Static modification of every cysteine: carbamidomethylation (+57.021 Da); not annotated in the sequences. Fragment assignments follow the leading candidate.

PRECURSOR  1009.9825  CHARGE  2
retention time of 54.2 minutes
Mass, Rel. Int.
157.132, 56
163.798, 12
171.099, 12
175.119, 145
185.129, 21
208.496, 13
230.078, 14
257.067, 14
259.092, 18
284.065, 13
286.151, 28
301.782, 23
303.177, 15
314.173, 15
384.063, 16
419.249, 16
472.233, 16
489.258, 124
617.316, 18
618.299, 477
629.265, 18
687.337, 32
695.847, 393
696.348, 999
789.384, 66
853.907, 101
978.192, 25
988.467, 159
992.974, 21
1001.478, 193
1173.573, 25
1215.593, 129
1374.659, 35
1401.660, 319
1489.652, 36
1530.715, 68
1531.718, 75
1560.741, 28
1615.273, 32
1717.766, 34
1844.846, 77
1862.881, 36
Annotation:
* 175.119 = y1 +R
* 303.177 = y2 +Q
* 489.258 = y3 +W
* 618.299 = y4 +E
* 695.847 = y11++
* 185.129 = b2 +AL
* 314.173 = b3 +E
* 1401.660 = b13
* 1530.715 = b14 +E
* 1844.846 = b16 +WQ
* 286.151 = y2-NH3
* 472.233 = y3-NH3
* 1215.593 = y9-NH3
* 687.337 = y11-NH3++
* 157.132 = a2
* 1001.478 = parent-NH3++
* 259.092 = EE internal
* 1531.718 = b14 isotope
First choice: ALEEADGTPFRVDEWQR
Confidence: 0.90
Runners-up: none found
Modified residues: none; Formula: C88H131N25O30; Calculated monoisotopic mass: 2017.9494 Da; Precursor mass error: +0.5 ppm; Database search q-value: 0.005; Organism: Sordaria macrospora

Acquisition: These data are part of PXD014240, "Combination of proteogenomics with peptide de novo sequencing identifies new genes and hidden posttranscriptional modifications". Source species: Sordaria macrospora. Sample details: strain: R19027 (wild type); genotype: wild type; genome: PRJNA391581; material: mycelium; time: 7 days; medium: BMM liquid medium; method: trypsin digestion, pH 8. Digestion was done with trypsin.